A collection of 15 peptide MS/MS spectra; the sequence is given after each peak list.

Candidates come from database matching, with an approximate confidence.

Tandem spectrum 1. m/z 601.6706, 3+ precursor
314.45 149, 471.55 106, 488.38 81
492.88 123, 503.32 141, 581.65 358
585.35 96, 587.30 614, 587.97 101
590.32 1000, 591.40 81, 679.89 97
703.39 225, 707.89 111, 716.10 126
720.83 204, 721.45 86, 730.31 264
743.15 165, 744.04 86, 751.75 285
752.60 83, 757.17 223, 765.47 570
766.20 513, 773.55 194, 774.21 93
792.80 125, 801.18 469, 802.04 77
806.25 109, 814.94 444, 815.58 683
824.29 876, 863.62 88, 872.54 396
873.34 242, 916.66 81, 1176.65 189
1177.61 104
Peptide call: RTVNRPYGGVLSGTAVR
Match probability: 0.99
Mods: none
Mass error: -0.6 ppm
Stretches of unproven order: V3-R5, P6-Y7, G8-V10, G13-T14
Peak identities:
| m/z | ion |
|---|---|
| 314.45 | b5²⁺ |
| 503.32 | y5 |
| 590.32 | y6 |
| 591.40 | y6+i |
| 703.39 | y7 |
| 730.31 | b14²⁺ |
| 765.47 | b15²⁺ |
| 773.55 | y15²⁺ |
| 814.94 | b16²⁺ |
| 824.29 | y16²⁺ |
| 916.66 | y10 |
| 1176.65 | y12 |
| 1177.61 | y12+i |

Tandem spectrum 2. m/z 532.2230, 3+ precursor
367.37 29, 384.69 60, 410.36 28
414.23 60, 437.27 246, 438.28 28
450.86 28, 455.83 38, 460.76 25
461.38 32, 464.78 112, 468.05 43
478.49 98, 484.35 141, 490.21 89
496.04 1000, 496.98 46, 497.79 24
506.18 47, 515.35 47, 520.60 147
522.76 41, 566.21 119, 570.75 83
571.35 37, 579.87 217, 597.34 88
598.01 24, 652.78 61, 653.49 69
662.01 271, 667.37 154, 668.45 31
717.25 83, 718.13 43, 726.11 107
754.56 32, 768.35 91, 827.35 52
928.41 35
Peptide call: SGQESHAAC(+57.02)TEFDR
Match probability: 0.99
Mods: carbamidomethylation on C9
Mass error: -0.4 ppm
Stretches of unproven order: S5-A8, F12-R14
Peak identities:
| m/z | ion |
|---|---|
| 384.69 | b8²⁺ |
| 414.23 | y6²⁺ |
| 437.27 | y3 |
| 438.28 | y3+i |
| 464.78 | b9²⁺ |
| 484.35 | y12³⁺ |
| 515.35 | b10²⁺ |
| 566.21 | y4 |
| 570.75 | b11-H2O²⁺ |
| 579.87 | b11²⁺ |
| 597.34 | y10²⁺ |
| 662.01 | y11²⁺ |
| 667.37 | y5 |
| 668.45 | y5+i |
| 726.11 | y12²⁺ |
| 754.56 | y13²⁺ |
| 768.35 | b8 |
| 827.35 | y6 |
| 928.41 | b9 |

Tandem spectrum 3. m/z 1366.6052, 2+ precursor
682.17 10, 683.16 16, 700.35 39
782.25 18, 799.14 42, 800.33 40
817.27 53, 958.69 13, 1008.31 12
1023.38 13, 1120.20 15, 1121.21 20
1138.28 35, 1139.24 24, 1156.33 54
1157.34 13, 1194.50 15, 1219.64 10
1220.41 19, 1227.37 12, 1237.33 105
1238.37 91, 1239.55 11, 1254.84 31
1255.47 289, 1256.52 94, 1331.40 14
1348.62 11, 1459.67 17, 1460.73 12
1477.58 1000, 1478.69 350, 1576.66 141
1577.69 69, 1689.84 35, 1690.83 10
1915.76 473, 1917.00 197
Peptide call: EENDDDVPELVPGENFEEVAQETK
Match probability: 0.90
Mods: none
Mass error: -1.0 ppm
Stretches of unproven order: E1-V7, P8-E9, P12-E14, N15-K24
Peak identities:
| m/z | ion |
|---|---|
| 700.35 | b6-H2O |
| 799.14 | b7-H2O |
| 817.27 | b7 |
| 1138.28 | b10-H2O |
| 1156.33 | b10 |
| 1157.34 | b10+i |
| 1194.50 | y10 |
| 1237.33 | b11-H2O |
| 1255.47 | b11 |
| 1256.52 | b11+i |
| 1477.58 | y13 |
| 1478.69 | y13+i |
| 1576.66 | y14 |
| 1577.69 | y14+i |
| 1689.84 | y15 |
| 1690.83 | y15+i |
| 1915.76 | y17 |

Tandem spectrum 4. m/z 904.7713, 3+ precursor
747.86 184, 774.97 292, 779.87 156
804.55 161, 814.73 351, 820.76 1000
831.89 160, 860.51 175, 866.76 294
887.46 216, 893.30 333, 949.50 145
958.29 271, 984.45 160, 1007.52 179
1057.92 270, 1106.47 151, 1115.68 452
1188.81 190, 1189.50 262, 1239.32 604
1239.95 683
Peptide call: AYTFDTVEEFWGLYDQIFRPSK
Match probability: 0.90
Mods: none
Mass error: +0.5 ppm
Stretches of unproven order: A1-T3, E9-K22
Peak identities:
| m/z | ion |
|---|---|
| 893.30 | y14²⁺ |
| 958.29 | y15²⁺ |
| 1007.52 | y16²⁺ |
| 1057.92 | y17²⁺ |
| 1115.68 | y18²⁺ |
| 1189.50 | y19²⁺ |
| 1239.95 | y20²⁺ or b20²⁺ |

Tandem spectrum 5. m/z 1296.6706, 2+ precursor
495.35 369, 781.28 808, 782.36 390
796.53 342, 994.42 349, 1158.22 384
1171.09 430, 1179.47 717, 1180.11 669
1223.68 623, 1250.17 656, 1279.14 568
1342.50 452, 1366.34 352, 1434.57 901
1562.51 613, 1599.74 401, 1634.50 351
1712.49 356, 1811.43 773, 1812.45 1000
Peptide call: AYPLADSQLAQAIQELVSQAANYK
Match probability: 0.90
Mods: none
Mass error: +1.4 ppm
Stretches of unproven order: A1-Y2, P3-A10, A12-I13, Q14-E15, S18-A20, A21-K24
Peak identities:
| m/z | ion |
|---|---|
| 495.35 | y4 |
| 781.28 | y7 |
| 782.36 | y7+i |
| 1158.22 | b11 |
| 1179.47 | y22²⁺ |
| 1250.17 | y11 |
| 1342.50 | b13 |
| 1434.57 | y13 |
| 1562.51 | y14 |
| 1599.74 | b15 |
| 1712.49 | b16 |

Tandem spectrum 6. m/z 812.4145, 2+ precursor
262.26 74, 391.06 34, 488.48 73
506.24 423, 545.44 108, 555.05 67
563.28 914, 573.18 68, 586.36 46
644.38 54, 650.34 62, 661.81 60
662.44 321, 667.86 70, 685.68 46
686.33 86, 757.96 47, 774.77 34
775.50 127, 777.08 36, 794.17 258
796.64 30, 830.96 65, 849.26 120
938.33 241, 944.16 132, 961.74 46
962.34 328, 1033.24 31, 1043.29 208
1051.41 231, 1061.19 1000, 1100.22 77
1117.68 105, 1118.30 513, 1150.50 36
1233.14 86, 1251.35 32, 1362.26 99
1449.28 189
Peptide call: DVASTVLYLVGDESR
Match probability: 0.99
Mods: none
Mass error: -0.4 ppm
Stretches of unproven order: D1-S4, S14-R15
Peak identities:
| m/z | ion |
|---|---|
| 262.26 | y2 |
| 391.06 | y3 |
| 506.24 | y4 |
| 555.05 | b6-H2O |
| 563.28 | y5 |
| 573.18 | b6 |
| 644.38 | y6-H2O |
| 662.44 | y6 |
| 686.33 | b7 |
| 775.50 | y7 |
| 849.26 | b8 |
| 938.33 | y8 |
| 962.34 | b9 |
| 1043.29 | b10-H2O |
| 1051.41 | y9 |
| 1061.19 | b10 |
| 1118.30 | b11 |
| 1150.50 | y10 |
| 1251.35 | y11 |
| 1362.26 | b13 |

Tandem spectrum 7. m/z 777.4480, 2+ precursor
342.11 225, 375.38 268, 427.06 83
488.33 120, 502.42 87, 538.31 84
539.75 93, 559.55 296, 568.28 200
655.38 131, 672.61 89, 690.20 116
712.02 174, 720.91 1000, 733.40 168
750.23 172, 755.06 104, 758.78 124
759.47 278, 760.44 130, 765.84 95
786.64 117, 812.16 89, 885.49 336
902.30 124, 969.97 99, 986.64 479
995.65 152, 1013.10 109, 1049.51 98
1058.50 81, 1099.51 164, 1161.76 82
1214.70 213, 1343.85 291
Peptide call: IPEDLTVNIALSLR
Match probability: 0.99
Mods: none
Mass error: -0.6 ppm
Stretches of unproven order: N8-I9, S12-R14
Peak identities:
| m/z | ion |
|---|---|
| 375.38 | y3 |
| 488.33 | y4 |
| 559.55 | y5 |
| 568.28 | b5 |
| 655.38 | y6-NH3 |
| 672.61 | y6 or y12²⁺ |
| 720.91 | y13²⁺ |
| 786.64 | y7 |
| 885.49 | y8 |
| 986.64 | y9 |
| 995.65 | b9 |
| 1049.51 | b10-NH3 |
| 1099.51 | y10 |
| 1161.76 | b11-H2O |
| 1214.70 | y11 |
| 1343.85 | y12 |

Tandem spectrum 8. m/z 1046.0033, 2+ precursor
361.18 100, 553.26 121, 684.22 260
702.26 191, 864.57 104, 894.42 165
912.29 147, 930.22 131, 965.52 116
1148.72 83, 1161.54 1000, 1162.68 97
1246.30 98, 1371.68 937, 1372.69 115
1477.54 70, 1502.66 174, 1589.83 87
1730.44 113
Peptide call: ITTWSMPIPVTSWDDWR
Match probability: 0.90
Mods: none
Mass error: -0.5 ppm
Stretches of unproven order: I1-W4, P7-I8, P9-V10, S12-D15, W16-R17
Peak identities:
| m/z | ion |
|---|---|
| 361.18 | y2 |
| 702.26 | b6-H2O |
| 864.57 | y6 |
| 912.29 | b8-H2O |
| 930.22 | y15-H2O²⁺ or b8 |
| 965.52 | y7 |
| 1161.54 | y9 |
| 1162.68 | y9+i |
| 1371.68 | y11 |
| 1372.69 | y11+i |
| 1502.66 | y12 |
| 1589.83 | y13 |

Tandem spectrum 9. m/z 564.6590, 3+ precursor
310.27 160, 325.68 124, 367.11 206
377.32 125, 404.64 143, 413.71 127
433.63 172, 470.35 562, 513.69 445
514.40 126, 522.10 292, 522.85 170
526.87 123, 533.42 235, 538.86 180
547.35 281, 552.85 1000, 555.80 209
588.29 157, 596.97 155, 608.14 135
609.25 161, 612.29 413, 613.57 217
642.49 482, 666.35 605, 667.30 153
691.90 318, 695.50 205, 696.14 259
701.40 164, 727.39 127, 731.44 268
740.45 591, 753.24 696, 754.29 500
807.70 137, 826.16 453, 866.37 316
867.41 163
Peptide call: VLSQAITILSGELGYK
Match probability: 0.99
Mods: none
Mass error: +2.7 ppm
Stretches of unproven order: V1-L2, S3-I6, T7-I8, E12-L13, Y15-K16
Peak identities:
| m/z | ion |
|---|---|
| 367.11 | y3 |
| 377.32 | y7²⁺ |
| 404.64 | b8-H2O²⁺ |
| 413.71 | b8²⁺ |
| 433.63 | y8²⁺ |
| 470.35 | b9²⁺ |
| 513.69 | b10²⁺ |
| 533.42 | b11-H2O²⁺ |
| 609.25 | y5 |
| 612.29 | b6 |
| 666.35 | y6 |
| 667.30 | y6+i |
| 691.90 | b14²⁺ |
| 731.44 | y14-H2O²⁺ |
| 740.45 | y14²⁺ |
| 753.24 | y7 |
| 866.37 | y8 |
| 867.41 | y8+i |

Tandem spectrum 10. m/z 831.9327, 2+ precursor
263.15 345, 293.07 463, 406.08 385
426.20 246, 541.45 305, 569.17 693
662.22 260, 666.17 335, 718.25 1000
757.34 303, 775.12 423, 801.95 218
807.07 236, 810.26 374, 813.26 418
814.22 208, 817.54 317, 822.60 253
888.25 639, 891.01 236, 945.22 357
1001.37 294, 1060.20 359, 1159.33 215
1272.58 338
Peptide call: AFGASEVIAVDVLDEK
Match probability: 0.90
Mods: none
Mass error: -0.2 ppm
Stretches of unproven order: A1-V7, D14-K16
Peak identities:
| m/z | ion |
|---|---|
| 406.08 | a5 |
| 662.22 | b7 |
| 718.25 | y6 |
| 775.12 | b8 |
| 817.54 | y7 |
| 822.60 | prec-H2O²⁺ |
| 888.25 | y8 |
| 945.22 | b10 |
| 1001.37 | y9 |
| 1060.20 | b11 |
| 1159.33 | b12 |
| 1272.58 | b13 |

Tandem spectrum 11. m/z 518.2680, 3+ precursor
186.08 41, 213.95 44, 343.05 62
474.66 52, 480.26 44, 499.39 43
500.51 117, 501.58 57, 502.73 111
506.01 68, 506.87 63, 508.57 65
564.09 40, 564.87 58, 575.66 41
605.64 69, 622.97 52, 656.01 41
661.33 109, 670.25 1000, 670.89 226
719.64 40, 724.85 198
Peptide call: NVEC(+57.02)LADIVINHR
Match probability: 0.90
Mods: carbamidomethylation on C4
Mass error: -0.4 ppm
Stretches of unproven order: N1-V2, C4-I10, N11-R13
Peak identities:
| m/z | ion |
|---|---|
| 186.08 | a2 |
| 213.95 | b2 |
| 343.05 | b3 |
| 564.09 | b10²⁺ |
| 605.64 | y10²⁺ |
| 661.33 | y11-H2O²⁺ |
| 670.25 | y11²⁺ |

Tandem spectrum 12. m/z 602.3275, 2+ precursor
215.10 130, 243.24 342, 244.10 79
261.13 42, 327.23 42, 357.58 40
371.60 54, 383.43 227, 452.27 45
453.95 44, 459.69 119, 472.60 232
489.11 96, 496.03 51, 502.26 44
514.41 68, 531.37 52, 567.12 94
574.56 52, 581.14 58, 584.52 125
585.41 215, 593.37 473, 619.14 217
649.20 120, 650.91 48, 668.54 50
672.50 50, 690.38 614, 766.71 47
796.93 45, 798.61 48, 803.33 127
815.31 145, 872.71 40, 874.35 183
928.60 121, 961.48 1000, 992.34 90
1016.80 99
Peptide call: LESALAETEIK
Match probability: 0.99
Mods: none
Mass error: +0.8 ppm
Stretches of unproven order: L1-E2, E7-T8, E9-K11
Peak identities:
| m/z | ion |
|---|---|
| 215.10 | a2 |
| 243.24 | b2 |
| 514.41 | b5 |
| 567.12 | b6-H2O |
| 585.41 | b6 |
| 593.37 | prec-H2O²⁺ |
| 619.14 | y5 |
| 672.50 | y6-H2O |
| 690.38 | y6 |
| 803.33 | y7 |
| 815.31 | b8 |
| 874.35 | y8 |
| 961.48 | y9 |

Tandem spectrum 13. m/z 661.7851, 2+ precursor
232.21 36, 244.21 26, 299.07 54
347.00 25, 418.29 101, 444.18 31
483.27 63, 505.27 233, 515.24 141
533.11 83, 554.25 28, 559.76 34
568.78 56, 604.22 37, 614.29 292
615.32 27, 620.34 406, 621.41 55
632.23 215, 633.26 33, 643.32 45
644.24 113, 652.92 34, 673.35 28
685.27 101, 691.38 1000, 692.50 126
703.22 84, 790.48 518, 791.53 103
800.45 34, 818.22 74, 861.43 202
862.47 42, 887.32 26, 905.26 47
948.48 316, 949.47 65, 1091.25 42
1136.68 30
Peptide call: GEGMSAVADSGEGR
Match probability: 0.99
Mods: none
Mass error: -0.9 ppm
Stretches of unproven order: G1-E2, G11-E12, G13-R14
Peak identities:
| m/z | ion |
|---|---|
| 232.21 | y2 |
| 244.21 | b3 |
| 418.29 | y4 |
| 444.18 | b5-H2O |
| 505.27 | y5 |
| 515.24 | b6-H2O |
| 533.11 | b6 |
| 568.78 | y12²⁺ |
| 604.22 | a7 |
| 614.29 | b7-H2O |
| 615.32 | b7-H2O+i |
| 620.34 | y6 |
| 621.41 | y6+i |
| 632.23 | b7 |
| 652.92 | prec-H2O²⁺ |
| 673.35 | y7-H2O |
| 685.27 | b8-H2O |
| 691.38 | y7 |
| 692.50 | y7+i |
| 703.22 | b8 |
| 790.48 | y8 |
| 791.53 | y8+i |
| 800.45 | b9-H2O |
| 818.22 | b9 |
| 861.43 | y9 |
| 862.47 | y9+i |
| 887.32 | b10-H2O |
| 905.26 | b10 |
| 948.48 | y10 |
| 949.47 | y10+i |
| 1136.68 | y12 |

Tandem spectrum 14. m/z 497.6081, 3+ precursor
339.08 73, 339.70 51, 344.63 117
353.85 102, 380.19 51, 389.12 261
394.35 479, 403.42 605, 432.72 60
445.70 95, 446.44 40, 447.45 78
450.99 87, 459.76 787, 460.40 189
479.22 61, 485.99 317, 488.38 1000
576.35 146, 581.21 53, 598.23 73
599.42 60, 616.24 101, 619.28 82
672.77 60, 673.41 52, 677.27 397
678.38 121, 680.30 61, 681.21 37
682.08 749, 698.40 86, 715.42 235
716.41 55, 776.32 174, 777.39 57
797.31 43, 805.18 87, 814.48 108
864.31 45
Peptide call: KGSIETVVTEDGKK
Match probability: 0.99
Mods: none
Mass error: +2.5 ppm
Stretches of unproven order: G2-T6, D11-K14
Peak identities:
| m/z | ion |
|---|---|
| 389.12 | y7²⁺ |
| 447.45 | y4 |
| 576.35 | y5 |
| 598.23 | b6-H2O |
| 616.24 | b6 |
| 677.27 | y6 |
| 678.38 | y6+i |
| 682.08 | y13²⁺ |
| 715.42 | b7 |
| 716.41 | b7+i |
| 776.32 | y7 |
| 777.39 | y7+i |
| 814.48 | b8 |

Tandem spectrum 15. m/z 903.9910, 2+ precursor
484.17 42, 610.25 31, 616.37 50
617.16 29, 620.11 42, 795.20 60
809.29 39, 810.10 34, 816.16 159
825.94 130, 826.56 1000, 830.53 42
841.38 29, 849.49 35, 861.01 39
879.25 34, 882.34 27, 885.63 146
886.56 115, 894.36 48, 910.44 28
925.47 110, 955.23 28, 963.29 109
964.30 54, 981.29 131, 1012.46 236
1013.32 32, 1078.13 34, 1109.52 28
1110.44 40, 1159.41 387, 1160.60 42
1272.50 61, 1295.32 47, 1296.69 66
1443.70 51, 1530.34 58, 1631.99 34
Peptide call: YEGGQIFSVPLGGTILR
Match probability: 0.90
Mods: none
Mass error: -0.1 ppm
Stretches of unproven order: Y1-Q5, P10-L11, G12-R17
Peak identities:
| m/z | ion |
|---|---|
| 484.17 | y4-H2O |
| 616.37 | y6 |
| 620.11 | a6 |
| 795.20 | b7 |
| 809.29 | y8-NH3 |
| 826.56 | y8 |
| 882.34 | b8 |
| 925.47 | y9 |
| 963.29 | b9-H2O |
| 981.29 | b9 |
| 1012.46 | y10 |
| 1013.32 | y10+i |
| 1159.41 | y11 |
| 1160.60 | y11+i |
| 1272.50 | y12 |

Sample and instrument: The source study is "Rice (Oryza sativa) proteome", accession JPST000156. The biological material was derived from Oryza sativa. Protein digestion was performed with trypsin. These spectra were measured on LTQ Orbitrap. Low-resolution MS/MS; allow 0.5 m/z on fragment masses.